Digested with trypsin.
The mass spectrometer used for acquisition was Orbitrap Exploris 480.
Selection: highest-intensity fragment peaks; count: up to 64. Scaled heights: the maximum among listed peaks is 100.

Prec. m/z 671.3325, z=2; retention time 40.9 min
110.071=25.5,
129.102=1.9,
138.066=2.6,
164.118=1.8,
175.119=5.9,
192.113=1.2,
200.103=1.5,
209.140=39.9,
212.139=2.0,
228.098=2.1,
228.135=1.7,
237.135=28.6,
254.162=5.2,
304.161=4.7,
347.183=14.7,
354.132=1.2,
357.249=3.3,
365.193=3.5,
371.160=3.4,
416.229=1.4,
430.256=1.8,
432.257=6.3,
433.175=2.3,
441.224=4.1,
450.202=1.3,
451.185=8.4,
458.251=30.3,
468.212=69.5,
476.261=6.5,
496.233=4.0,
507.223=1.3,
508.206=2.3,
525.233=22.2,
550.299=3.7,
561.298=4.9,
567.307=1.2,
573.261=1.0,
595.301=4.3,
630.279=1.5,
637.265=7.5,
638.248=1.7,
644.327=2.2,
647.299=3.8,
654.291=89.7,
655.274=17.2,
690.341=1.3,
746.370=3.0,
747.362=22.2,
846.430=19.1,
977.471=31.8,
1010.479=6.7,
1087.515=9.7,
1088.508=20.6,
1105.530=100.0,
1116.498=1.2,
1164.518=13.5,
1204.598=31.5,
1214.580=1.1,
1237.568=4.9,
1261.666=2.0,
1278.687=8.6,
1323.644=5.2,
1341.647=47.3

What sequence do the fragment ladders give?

The precursor sits at m/z 671.3325 with charge 2+, so the neutral mass is 1340.650 Da.

For the y series, read from the C-terminus and start from water plus a proton (19.018):
y1 175.119: +156.101 = R
y 432.257: +257.138 = a gap, perhaps E + K, or R + T
y 561.298: +129.041 = E
y 690.341: +129.043 = E
y 747.362: +57.021 = G
y 846.430: +99.068 = V
y 977.471: +131.041 = M
y 1105.530: +128.059 = Q
y 1204.598: +99.068 = V
Subtracting the last y ion from MH+: 137.06 = H

b ladder as read from the N-terminus, with a proton (1.007) as the base:
b2 237.135: +236.128 = a gap, perhaps H + V
b3 365.193: +128.058 = Q
b4 496.233: +131.040 = M
b5 595.301: +99.068 = V

Reading, N- to C-terminus: HVQMVGEE<gap 257.138>R (unresolved stretches are given as masses).

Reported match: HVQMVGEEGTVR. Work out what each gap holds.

The gap of 257.138 is GTV, calculated 257.138.
Total: 1340.651 Da calculated, 1340.650 Da from the precursor.

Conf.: very strong
Peak labels:
* 1105.530 = y(10)
* 209.140 = a(2)
* 977.471 = y(9)
* 1204.598 = y(11)
* 237.135 = b(2)
* 110.071 = immonium H
* 747.362 = y(7)
* 1088.508 = y(10)-NH3
* 846.430 = y(8)
* 347.183 = b(3)-H2O
* 1087.515 = y(10)-H2O
* 432.257 = y(4)
* 175.119 = y(1)
* 561.298 = y(5)
* 595.301 = b(5)
* 496.233 = b(4)
* 365.193 = b(3)
* 228.135 = int(VQ)
* 690.341 = y(6)
* 567.307 = a(5)